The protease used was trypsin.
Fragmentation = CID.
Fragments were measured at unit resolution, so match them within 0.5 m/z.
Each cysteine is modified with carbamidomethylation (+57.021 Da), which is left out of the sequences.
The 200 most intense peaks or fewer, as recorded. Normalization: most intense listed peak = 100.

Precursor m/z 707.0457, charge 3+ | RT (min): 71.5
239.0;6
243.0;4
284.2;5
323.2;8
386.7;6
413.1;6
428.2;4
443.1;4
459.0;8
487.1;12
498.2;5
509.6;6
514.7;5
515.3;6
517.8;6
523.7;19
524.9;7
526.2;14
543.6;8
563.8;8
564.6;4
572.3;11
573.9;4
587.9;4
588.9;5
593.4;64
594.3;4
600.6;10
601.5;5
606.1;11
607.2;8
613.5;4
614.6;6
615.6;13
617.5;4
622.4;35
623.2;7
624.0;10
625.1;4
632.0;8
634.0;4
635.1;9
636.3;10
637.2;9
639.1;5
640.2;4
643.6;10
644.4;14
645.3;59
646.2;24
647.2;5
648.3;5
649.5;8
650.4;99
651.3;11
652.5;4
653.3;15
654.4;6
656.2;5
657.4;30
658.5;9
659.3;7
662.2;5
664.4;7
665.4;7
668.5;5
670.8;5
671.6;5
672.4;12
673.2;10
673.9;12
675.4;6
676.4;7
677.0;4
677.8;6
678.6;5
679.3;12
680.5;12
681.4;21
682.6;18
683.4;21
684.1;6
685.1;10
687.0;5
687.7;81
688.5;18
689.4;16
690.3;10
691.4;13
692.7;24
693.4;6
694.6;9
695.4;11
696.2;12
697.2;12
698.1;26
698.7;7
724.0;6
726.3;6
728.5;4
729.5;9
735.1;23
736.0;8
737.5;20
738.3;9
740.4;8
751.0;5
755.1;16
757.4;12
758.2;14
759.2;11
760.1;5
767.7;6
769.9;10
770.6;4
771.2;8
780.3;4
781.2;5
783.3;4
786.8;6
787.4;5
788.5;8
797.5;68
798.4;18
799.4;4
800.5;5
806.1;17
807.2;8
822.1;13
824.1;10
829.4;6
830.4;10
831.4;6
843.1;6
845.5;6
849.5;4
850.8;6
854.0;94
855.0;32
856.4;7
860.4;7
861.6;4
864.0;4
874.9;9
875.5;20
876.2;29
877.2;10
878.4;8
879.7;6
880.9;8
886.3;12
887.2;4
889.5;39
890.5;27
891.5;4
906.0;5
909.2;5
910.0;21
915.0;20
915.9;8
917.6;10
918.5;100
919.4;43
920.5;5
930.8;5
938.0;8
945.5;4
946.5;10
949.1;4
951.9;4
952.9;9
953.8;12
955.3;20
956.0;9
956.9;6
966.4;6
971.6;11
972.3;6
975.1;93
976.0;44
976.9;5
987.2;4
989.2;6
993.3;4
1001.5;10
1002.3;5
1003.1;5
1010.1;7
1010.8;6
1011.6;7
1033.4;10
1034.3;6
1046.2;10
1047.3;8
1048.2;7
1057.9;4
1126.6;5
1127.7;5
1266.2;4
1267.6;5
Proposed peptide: VAIQ[+0.9840]LNDTHPSLAIPELMR (prob. 0.85); else VAIQLN[+0.9840]DTHPSLAIPELMR (prob. 0.05)
PTMs: deamidation on Q4 | Formula: C93H155N25O29S | Precursor error: +0.4 ppm | Bonds covered: 8 of 18 | Precursor neutral mass: 2118.115 Da | Order not fixed by the main ion series: V1-A2, N6-T8, P10-A13, P15-R19
Annotation under the best match: 645.3 (y(5)); 1126.6 (y(10)); 797.5 (y(14)++); 854.0 (y(15)++); 918.5 (y(16)++); 975.1 (y(17)++); 650.4 (y(17)+++); 284.2 (b(3)); 856.4 (b(8)); 681.4 (b(13)++); 622.4 (b(6)-H2O)